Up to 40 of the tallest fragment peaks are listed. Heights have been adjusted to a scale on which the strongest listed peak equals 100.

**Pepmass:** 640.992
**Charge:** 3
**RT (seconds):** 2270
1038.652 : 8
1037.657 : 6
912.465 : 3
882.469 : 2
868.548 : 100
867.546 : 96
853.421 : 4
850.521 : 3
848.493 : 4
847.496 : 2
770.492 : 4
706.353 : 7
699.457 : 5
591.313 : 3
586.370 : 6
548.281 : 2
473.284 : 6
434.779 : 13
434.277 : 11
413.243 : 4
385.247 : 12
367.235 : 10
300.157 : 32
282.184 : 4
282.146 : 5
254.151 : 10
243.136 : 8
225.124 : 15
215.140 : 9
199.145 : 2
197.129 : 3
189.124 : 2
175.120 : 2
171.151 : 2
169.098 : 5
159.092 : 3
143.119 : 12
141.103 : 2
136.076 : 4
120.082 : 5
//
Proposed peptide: VVTDPADLAWFGTSQASR [probable, 90%]
Modifications: none; Monoisotopic mass: 1919.9377 Da; Bonds covered: 6 of 17; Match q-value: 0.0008; Precursor neutral mass: 1919.954 Da; Order not fixed by the main ion series: T3-A9, G12-T13, S14-S17
Peaks accounted for: 120.08 = immonium F | 159.09 = immonium W | 171.15 = a2+ | 175.12 = y1+ | 199.15 = b2+ | 282.18 = b3-H2O+ | 548.28 = y5+ | 706.35 = y7+ | 853.42 = y8+ | 882.47 = b9+
Probable co-eluting peptide: ELGIPAIIGIQR [z=2] - 243.14 = b2+ | 300.16 = b3+ | 413.24 = b4+ | 473.28 = y4+ | 586.37 = y5+ | 699.46 = y6+ | 770.49 = y7+ | 867.55 = y8+ | 1037.66 = y10+

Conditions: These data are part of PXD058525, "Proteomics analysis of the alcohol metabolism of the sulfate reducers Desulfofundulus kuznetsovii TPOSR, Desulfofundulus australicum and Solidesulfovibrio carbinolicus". The sample: material: cells; genotype: wild type; treatment: electron donor: methanol; dose: 20 mM; medium: sulfate basal medium with cobalt and vitamin B12; time: mid-exponential phase. The proteins underwent trypsin digestion. MS/MS on Orbitrap Exploris 480, fragmentation by HCD.